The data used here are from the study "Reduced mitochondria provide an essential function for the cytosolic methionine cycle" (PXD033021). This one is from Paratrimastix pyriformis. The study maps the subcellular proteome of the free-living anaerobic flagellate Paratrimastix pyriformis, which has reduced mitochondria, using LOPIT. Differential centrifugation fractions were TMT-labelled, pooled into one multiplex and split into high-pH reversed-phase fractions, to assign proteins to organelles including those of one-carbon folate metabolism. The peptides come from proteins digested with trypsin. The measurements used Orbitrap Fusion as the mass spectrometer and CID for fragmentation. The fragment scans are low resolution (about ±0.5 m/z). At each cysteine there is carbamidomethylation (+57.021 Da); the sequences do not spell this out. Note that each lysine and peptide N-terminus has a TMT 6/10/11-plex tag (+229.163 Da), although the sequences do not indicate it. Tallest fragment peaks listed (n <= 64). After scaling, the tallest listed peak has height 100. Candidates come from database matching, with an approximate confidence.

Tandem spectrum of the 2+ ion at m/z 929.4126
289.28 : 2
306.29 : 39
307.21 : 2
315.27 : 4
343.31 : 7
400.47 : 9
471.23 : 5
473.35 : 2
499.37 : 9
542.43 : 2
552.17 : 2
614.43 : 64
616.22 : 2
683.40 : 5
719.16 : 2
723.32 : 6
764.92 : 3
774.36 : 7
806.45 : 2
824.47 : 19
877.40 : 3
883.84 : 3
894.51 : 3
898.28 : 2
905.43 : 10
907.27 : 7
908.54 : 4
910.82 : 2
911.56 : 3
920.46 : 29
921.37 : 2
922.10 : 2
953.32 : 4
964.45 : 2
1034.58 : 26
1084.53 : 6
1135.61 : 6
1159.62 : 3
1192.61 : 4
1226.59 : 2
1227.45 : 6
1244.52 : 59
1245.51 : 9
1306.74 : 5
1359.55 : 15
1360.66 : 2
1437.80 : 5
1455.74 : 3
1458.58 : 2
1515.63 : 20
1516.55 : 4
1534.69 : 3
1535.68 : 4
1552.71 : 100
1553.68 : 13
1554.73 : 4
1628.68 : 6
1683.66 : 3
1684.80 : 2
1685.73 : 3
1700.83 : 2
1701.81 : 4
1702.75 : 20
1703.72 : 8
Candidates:
* LGVDCMETGNMDMR, almost certain
Modifications: only the fixed ones
Elemental formula: C70[13C]4H125N20[15N]O26S4
Monoisotopic mass: 1856.8092 Da
Explained intensity: 82%
Protein match: T-complex protein 1 subunit epsilon (PAPYR_797, A0ABQ8UUH6)
Protein positions: 490-503
Taxon: Paratrimastix pyriformis
Observed mass: 1856.811 Da
Residues whose order the peaks leave open: none
Explained peaks: y2+ at 306.29 | a1+ at 315.27 | b1+ at 343.31 | b2+ at 400.47 | b3+ at 499.37 | b4+ at 614.43 | y6+ at 723.32 | b5+ at 774.36 | y7-H2O+ at 806.45 | y7+ at 824.47 | b6+ at 905.43 | parent-H2O++ at 920.46 | y8+ at 953.32 | b7+ at 1034.58 | y9+ at 1084.53 | b8+ at 1135.61 | b9+ at 1192.61 | y10-H2O+ at 1226.59 | y10-NH3+ at 1227.45 | y10+ at 1244.52 | y10+ M+1 at 1245.51 | b10+ at 1306.74 | y11+ at 1359.55 | y11+ M+1 at 1360.66 | b11+ at 1437.80 | y12+ at 1458.58 | y13+ at 1515.63 | y13+ M+1 at 1516.55 | b12-H2O+ at 1534.69 | b12-NH3+ at 1535.68 | b12+ at 1552.71 | b12+ M+1 at 1553.68 | b13+ at 1683.66 | b13+ M+1 at 1684.80